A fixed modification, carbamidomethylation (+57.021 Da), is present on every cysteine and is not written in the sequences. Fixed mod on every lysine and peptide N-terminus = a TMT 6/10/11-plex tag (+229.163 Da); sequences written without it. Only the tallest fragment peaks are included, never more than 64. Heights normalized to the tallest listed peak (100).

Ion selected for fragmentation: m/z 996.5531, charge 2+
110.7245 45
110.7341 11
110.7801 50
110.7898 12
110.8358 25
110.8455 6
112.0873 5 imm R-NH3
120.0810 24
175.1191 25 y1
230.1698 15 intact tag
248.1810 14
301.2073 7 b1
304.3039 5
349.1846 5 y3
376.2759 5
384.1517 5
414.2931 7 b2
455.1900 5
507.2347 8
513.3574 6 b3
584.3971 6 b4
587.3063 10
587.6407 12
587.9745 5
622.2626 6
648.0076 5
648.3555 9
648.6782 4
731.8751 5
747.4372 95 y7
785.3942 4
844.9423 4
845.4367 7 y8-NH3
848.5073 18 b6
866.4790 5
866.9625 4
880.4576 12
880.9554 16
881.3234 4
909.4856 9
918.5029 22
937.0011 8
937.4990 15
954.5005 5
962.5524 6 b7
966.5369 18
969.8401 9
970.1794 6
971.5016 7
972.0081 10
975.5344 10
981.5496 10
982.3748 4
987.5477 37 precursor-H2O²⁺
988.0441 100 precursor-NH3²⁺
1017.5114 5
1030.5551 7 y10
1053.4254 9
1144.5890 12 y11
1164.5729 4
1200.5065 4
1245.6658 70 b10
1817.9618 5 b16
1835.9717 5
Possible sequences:
- AIVAIENPADVSVISSR + a sodium ion in place of a proton (+21.982 Da) (site open) (0.90)
Measured neutral mass: 1991.092 Da

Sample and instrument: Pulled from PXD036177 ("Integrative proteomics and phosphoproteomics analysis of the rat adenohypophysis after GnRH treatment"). The sample was obtained from Rattus norvegicus. Sample details: material: adenohypophysis; multiplexed conditions: negative control and GnRH (gonadorelin) treated. The digest was prepared with trypsin. Fragment spectra were generated by HCD and measured on Q Exactive HF.